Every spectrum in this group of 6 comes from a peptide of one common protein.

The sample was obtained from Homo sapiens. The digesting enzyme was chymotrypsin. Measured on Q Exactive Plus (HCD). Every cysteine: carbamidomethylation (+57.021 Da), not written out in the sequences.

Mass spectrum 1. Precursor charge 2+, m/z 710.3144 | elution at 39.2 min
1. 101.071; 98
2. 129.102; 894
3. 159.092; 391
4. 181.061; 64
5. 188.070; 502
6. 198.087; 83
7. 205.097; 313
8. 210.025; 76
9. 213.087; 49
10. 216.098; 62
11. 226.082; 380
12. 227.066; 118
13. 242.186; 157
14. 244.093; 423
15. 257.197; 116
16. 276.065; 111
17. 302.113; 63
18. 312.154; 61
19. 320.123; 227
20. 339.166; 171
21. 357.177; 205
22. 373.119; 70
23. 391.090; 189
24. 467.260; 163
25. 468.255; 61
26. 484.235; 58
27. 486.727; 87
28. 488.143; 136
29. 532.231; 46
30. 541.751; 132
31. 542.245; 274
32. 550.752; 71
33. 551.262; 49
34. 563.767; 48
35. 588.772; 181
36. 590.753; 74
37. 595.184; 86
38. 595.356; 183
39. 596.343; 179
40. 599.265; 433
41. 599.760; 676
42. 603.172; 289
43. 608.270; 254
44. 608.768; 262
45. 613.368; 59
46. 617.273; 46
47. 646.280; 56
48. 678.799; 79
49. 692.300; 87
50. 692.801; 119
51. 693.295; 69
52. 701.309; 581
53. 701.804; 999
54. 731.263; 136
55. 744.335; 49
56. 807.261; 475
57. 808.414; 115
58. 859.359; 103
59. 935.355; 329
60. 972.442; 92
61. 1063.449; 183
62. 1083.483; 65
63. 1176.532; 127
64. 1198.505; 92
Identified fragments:
- 205.097: y1 +W
- 320.123: y2 +D
- 595.184: y4 +CD
- 807.261: y6 +PD
- 935.355: y7 +K
- 1063.449: y8 +K
- 532.231: y8++
- 1176.532: y9 +I
- 588.772: y9++
- 646.280: y10++ +D
- 244.093: b2 +QD
- 357.177: b3 +I
- 613.368: b5 +KK
- 550.752: b9++
- 608.270: b10++ +D
- 302.113: y2-H2O
- 226.082: b2-H2O
- 227.066: b2-NH3
- 339.166: b3-H2O
- 467.260: b4-H2O
- 595.356: b5-H2O
- 596.343: b5-NH3
- 808.414: b7-NH3
- 484.235: b8-H2O++
- 1083.483: b9-NH3
- 541.751: b9-H2O++
- 542.245: b9-NH3++
- 1198.505: b10-NH3
- 599.265: b10-H2O++
- 599.760: b10-NH3++
- 101.071: a1
- 216.098: a2
- 701.309: parent-H2O++
- 701.804: parent-NH3++
- 213.087: int. PD
- 242.186: int. IK
- 257.197: int. KK
- 276.065: int. DC
- 373.119: int. PDC
- 391.090: int. DCD
- 488.143: int. PDCD
- 603.172: int. PDCDD
- 159.092: W immonium
- 608.768: b10++ isotope
Top candidate: QDIKKPDCDDW
P(correct): 99%

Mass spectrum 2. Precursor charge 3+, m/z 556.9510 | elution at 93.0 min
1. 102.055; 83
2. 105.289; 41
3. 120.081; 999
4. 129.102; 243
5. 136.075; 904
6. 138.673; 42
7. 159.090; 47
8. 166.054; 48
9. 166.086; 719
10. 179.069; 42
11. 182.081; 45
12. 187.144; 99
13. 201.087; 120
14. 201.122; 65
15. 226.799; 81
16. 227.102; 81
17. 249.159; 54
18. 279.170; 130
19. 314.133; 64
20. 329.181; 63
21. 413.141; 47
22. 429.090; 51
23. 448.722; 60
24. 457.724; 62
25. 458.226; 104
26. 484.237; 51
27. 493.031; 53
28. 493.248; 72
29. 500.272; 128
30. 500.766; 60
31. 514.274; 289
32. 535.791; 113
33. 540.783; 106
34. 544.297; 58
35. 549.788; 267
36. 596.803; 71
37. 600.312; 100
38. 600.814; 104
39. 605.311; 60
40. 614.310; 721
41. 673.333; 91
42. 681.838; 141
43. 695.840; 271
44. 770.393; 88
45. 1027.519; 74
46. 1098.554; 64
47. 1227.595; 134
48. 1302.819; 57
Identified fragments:
- 166.086: y1 +F
- 279.170: y2 +L
- 544.297: b5
- 770.393: b7 +PE
- 457.724: b9++ +SG
- 1027.519: b10 +L
- 514.274: b10++
- 1098.554: b11 +A
- 549.788: b11++
- 1227.595: b12 +E
- 614.310: b12++
- 695.840: b13++ +Y
- 448.722: b9-H2O++
- 540.783: b11-H2O++
- 605.311: b12-H2O++
- 201.087: int. AE
- 227.102: int. PE
- 314.133: int. PES
- 329.181: int. SGLA
- 484.237: int. PESGL
- 102.055: E immonium
- 120.081: F immonium
- 136.075: Y immonium
Top candidate: RKMGAPESGLAEYLF
P(correct): 99%

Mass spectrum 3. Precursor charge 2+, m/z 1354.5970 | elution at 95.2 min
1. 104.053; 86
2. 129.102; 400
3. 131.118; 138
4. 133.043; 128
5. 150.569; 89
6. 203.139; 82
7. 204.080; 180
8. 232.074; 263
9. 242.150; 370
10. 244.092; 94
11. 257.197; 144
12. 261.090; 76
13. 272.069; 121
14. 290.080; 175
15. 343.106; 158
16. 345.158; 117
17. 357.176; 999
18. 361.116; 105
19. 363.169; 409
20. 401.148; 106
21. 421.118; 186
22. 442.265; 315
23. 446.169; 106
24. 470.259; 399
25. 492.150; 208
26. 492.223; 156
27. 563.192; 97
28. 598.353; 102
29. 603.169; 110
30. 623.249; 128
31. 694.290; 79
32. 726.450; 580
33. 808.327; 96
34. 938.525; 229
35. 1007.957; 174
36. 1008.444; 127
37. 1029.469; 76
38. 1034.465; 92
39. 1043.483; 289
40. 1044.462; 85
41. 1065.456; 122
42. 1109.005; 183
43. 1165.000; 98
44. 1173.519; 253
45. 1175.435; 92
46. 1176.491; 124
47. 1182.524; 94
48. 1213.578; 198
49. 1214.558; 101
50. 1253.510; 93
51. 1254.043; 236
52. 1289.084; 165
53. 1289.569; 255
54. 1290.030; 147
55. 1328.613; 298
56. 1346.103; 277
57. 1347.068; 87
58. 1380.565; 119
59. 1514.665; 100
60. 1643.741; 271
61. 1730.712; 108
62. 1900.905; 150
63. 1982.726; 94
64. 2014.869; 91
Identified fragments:
- 203.139: y2 +AL
- 363.169: y3 +C
- 623.249: y5 +ME
- 694.290: y6 +A
- 808.327: y7 +N
- 1065.456: y10 +SGL
- 1380.565: y12 +WE
- 1982.726: y17
- 242.150: b2 +LQ
- 357.176: b3 +D
- 470.259: b4 +I
- 598.353: b5 +K
- 726.450: b6 +K
- 938.525: b8 +PD
- 1213.578: b10 +CD
- 1328.613: b11 +D
- 1514.665: b12 +W
- 1643.741: b13 +E
- 1900.905: b16 +SGL
- 1007.957: b17++ +N
- 1043.483: b18++ +A
- 1109.005: b19++ +M
- 1173.519: b20++ +E
- 345.158: y3-H2O
- 1176.491: y11-H2O
- 1289.569: y22-NH3++
- 1034.465: b18-H2O++
- 1165.000: b20-NH3++
- 442.265: a4
- 1346.103: parent-NH3++
- 204.080: int. CA-CO
- 232.074: int. CA
- 244.092: int. QD
- 257.197: int. KK
- 261.090: int. ME
- 272.069: int. EC-H2O
- 290.080: int. EC
- 343.106: int. ECA-H2O
- 361.116: int. ECA
- 421.118: int. MEC
- 446.169: int. NAME
- 603.169: int. PDCDD
- 104.053: M immonium
- 133.043: C(cam) immonium
Top candidate: LQDIKKPDCDDWESGLNAMECAL
P(correct): 99%

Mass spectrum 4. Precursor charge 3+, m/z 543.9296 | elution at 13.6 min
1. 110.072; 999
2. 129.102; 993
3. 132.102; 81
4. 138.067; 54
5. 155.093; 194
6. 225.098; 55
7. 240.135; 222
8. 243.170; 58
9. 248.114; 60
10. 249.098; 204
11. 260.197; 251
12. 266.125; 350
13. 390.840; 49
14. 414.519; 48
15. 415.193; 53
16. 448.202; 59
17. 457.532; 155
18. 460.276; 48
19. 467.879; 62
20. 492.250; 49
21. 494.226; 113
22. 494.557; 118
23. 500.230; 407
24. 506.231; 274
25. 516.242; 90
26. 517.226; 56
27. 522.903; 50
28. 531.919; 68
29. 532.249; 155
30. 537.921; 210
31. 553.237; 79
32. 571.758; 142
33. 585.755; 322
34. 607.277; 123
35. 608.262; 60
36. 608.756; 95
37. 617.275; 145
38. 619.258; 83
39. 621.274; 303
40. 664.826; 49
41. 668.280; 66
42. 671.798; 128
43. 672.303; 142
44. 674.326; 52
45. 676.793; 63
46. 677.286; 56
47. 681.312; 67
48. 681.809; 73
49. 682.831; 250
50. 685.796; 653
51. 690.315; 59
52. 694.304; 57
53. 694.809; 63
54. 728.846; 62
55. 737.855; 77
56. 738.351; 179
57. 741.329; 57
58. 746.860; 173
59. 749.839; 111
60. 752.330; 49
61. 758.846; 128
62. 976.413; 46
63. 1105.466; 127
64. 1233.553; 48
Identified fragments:
- 132.102: y1 +L
- 260.197: y2 +K
- 460.276: y4 +AE
- 682.831: y11++
- 746.860: y12++ +Q
- 266.125: b2 +HQ
- 619.258: b5 +SHE
- 517.226: b8++ +ERE
- 585.755: b9++ +H
- 621.274: b10++ +A
- 685.796: b11++ +E
- 749.839: b12++ +K
- 243.170: y2-NH3
- 737.855: y12-H2O++
- 738.351: y12-NH3++
- 248.114: b2-H2O
- 249.098: b2-NH3
- 676.793: b11-H2O++
- 677.286: b11-NH3++
- 741.329: b12-NH3++
- 537.921: parent-H2O+++
- 225.098: int. SH
- 415.193: int. EER
- 110.072: H immonium
Top candidate: HQSHEEREHAEKL
P(correct): 99%

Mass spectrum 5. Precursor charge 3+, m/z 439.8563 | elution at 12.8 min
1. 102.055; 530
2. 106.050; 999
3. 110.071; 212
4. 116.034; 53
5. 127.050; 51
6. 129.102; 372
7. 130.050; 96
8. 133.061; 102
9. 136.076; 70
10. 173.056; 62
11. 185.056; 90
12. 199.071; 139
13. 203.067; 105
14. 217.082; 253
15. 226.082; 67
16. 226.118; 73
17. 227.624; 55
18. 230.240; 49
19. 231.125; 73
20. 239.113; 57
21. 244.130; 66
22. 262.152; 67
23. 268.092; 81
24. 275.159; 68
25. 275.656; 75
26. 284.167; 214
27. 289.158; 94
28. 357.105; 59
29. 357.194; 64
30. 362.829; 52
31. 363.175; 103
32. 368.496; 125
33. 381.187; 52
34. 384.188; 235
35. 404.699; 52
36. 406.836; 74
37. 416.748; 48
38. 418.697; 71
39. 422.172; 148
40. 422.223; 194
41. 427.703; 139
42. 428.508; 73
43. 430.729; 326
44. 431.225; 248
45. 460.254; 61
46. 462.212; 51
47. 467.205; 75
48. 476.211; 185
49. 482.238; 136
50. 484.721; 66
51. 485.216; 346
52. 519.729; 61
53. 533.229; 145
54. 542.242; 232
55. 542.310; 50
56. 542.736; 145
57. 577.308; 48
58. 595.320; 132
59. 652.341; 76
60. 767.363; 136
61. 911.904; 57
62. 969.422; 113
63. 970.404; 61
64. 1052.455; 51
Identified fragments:
- 106.050: y1 +S
- 244.130: b2 +DK
- 381.187: b3 +H
- 482.238: b4 +T
- 595.320: b5 +L
- 652.341: b6 +G
- 767.363: b7 +D
- 384.188: b7++
- 427.703: b8++ +S
- 969.422: b9 +D
- 485.216: b9++
- 542.242: b10++ +N
- 217.082: y2-H2O
- 226.118: b2-H2O
- 363.175: b3-H2O
- 577.308: b5-H2O
- 289.158: b5-H2O++
- 418.697: b8-H2O++
- 476.211: b9-H2O++
- 533.229: b10-H2O++
- 173.056: int. GD
- 185.056: int. DS-H2O
- 203.067: int. DS
- 239.113: int. HT
- 102.055: E immonium
- 110.071: H immonium
Top candidate: DKHTLGDSDNES
P(correct): 99%

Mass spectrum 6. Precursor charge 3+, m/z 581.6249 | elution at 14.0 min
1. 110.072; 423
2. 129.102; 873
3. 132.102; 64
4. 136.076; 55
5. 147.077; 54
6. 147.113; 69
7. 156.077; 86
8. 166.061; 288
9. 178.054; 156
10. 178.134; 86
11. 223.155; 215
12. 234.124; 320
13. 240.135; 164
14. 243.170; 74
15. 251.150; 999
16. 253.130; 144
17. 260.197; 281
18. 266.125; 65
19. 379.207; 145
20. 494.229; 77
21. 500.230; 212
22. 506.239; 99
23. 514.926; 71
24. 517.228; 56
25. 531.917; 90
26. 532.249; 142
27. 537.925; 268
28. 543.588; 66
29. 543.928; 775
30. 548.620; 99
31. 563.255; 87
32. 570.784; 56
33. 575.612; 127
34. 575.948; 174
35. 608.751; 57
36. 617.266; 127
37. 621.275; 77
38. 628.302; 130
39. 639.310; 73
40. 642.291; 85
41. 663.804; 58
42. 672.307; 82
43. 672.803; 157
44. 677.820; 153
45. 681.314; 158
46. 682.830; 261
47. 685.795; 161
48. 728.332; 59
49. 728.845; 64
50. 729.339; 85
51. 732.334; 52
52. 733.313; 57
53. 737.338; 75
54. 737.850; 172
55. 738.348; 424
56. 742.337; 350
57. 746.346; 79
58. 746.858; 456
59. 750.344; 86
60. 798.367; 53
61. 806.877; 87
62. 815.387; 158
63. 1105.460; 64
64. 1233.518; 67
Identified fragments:
- 132.102: y1 +L
- 260.197: y2 +K
- 570.784: y9++
- 639.310: y10++ +H
- 682.830: y11++ +S
- 746.858: y12++ +Q
- 815.387: y13++ +H
- 543.928: y13+++
- 251.150: b2 +LH
- 379.207: b3 +Q
- 732.334: b6 +SHE
- 642.291: b10++
- 677.820: b11++ +A
- 742.337: b12++ +E
- 243.170: y2-NH3
- 737.850: y12-H2O++
- 738.348: y12-NH3++
- 806.877: y13-NH3++
- 223.155: a2
- 575.612: parent-H2O+++
- 575.948: parent-NH3+++
- 266.125: int. HQ
- 110.072: H immonium
Top candidate: LHQSHEEREHAEKL
P(correct): 99%

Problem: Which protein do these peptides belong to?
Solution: Ferritin heavy chain (FTH1, P02794).

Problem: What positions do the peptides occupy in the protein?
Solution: LHQSHEEREHAEKL (57-70), HQSHEEREHAEKL (58-70), LQDIKKPDCDDWESGLNAMECAL (83-105), QDIKKPDCDDW (84-94), RKMGAPESGLAEYLF (157-171), DKHTLGDSDNES (172-183).

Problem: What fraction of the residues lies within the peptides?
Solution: Coverage by residue: 64 of 183 (35%).